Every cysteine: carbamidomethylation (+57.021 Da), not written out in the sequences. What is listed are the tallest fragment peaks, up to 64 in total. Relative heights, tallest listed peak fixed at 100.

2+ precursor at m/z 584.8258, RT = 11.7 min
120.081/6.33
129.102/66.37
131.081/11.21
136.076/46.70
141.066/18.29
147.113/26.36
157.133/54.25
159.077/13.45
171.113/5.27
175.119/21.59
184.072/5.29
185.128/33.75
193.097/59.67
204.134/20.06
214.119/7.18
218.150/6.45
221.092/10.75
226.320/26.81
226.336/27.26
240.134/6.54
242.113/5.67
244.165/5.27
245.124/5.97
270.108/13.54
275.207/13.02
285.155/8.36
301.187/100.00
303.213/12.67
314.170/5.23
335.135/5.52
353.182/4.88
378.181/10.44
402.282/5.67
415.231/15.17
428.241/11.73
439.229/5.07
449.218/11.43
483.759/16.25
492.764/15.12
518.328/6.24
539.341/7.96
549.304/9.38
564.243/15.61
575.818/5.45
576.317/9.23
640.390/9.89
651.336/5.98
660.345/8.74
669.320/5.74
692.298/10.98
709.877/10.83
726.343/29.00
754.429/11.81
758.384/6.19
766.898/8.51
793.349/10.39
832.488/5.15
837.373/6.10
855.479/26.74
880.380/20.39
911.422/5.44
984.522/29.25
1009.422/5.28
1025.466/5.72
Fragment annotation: 129.102 = y1-H2O, 147.113 = y1, 157.133 = a2, 185.128 = b2, 303.213 = y2, 314.170 = b3, 402.282 = y3, 428.241 = y7++, 483.759 = y8-H2O++, 492.764 = y8++, 539.341 = y4, 549.304 = y9++, 575.818 = precursor-H2O++, 576.317 = precursor-NH3++, 640.390 = y5, 754.429 = y6, 855.479 = y7, 984.522 = y8
Ranking:
1) ALETNTHVRK (99%)
Explained intensity: 35%
Taxon: Rattus norvegicus
Measured neutral mass: 1167.637 Da
Looks chimeric with: GTESTQDACAK, charge 2, m/z 584.25; its peaks: 159.077 = b2, 218.150 = y2, 378.181 = y3, 449.218 = y4, 564.243 = y5, 692.298 = y6, 793.349 = y7, 880.380 = y8, 1009.422 = y9

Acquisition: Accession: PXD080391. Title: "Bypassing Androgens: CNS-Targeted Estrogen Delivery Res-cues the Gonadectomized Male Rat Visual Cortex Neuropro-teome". Sample organism: Rattus norvegicus. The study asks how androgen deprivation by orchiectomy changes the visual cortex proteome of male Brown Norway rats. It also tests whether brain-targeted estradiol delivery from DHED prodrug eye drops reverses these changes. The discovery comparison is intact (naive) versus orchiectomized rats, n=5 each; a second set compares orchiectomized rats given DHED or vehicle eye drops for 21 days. The sample: strain: Brown Norway; material: visual cortex; treatment: orchiectomy. Proteolysis was carried out with trypsin. The measurements were made on Orbitrap Exploris 480.